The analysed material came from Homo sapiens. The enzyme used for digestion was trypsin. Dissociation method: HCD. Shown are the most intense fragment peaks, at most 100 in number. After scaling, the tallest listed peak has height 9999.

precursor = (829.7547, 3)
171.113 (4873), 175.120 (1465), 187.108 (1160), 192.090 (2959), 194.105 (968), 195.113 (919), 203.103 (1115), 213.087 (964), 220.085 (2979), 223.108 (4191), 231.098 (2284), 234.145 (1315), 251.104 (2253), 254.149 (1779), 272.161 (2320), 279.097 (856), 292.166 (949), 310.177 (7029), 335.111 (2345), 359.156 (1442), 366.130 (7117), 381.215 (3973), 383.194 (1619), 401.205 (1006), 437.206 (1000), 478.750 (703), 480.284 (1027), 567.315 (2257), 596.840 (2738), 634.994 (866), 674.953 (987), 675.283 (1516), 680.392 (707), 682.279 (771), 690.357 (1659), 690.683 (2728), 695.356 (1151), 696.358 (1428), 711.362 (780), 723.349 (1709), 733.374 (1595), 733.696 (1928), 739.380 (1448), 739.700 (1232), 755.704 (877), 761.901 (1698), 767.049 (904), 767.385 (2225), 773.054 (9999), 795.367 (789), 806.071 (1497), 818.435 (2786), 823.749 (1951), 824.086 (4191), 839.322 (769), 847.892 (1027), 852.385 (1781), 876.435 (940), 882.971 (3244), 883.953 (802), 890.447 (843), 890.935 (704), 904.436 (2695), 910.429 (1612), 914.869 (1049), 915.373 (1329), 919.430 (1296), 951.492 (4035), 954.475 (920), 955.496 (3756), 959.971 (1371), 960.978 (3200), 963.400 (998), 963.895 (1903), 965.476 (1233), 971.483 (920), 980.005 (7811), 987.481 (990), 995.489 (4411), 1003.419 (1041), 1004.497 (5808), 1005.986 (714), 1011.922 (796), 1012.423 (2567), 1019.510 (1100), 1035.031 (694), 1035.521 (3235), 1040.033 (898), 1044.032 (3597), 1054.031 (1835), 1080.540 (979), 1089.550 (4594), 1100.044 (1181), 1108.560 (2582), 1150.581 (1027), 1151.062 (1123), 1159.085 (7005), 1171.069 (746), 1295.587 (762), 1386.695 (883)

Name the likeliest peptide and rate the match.
  AVTEQGHELSNEERNLLSVAYK, probability 99%

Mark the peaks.
ion	m/z
y(2) +YK	310.177
y(3) +A	381.215
y(4) +V	480.284
y(5) +S	567.315
y(6) +L	680.392
y(10) 2+	596.840
y(13) 2+ +SNE	761.901
y(14) 2+ +L	818.435
y(15) 2+ +E	882.971
y(16) 2+ +H	951.492
y(17) 2+ +G	980.005
y(18) 2+ +Q	1044.032
y(19) 2+ +E	1108.560
y(20) 2+ +T	1159.085
y(20) 3+	773.054
b(2) +AV	171.113
b(3) +T	272.161
b(4) +E	401.205
b(7) +QGH	723.349
b(8) +E	852.385
b(9) +L	965.476
b(12) +SNE	1295.587
b(15) 2+ +ERN	847.892
b(16) 2+ +L	904.436
b(17) 2+ +L	960.978
b(18) 2+ +S	1004.497
b(19) 2+ +V	1054.031
b(20) 2+ +A	1089.550
b(21) 2+ +Y	1171.069
y(2)-H2O	292.166
y(17)-NH3 2+	971.483
y(18)-H2O 2+	1035.031
y(18)-NH3 2+	1035.521
y(19)-NH3 2+	1100.044
y(20)-NH3 2+	1150.581
b(3)-H2O	254.149
b(4)-H2O	383.194
b(18)-H2O 2+	995.489
b(20)-H2O 2+	1080.540
prec-H2O 3+	823.749
prec-NH3 3+	824.086
internal SV	187.108
internal TE-CO	203.103
internal TE-H2O	213.087
internal TE	231.098
internal TEQ	359.156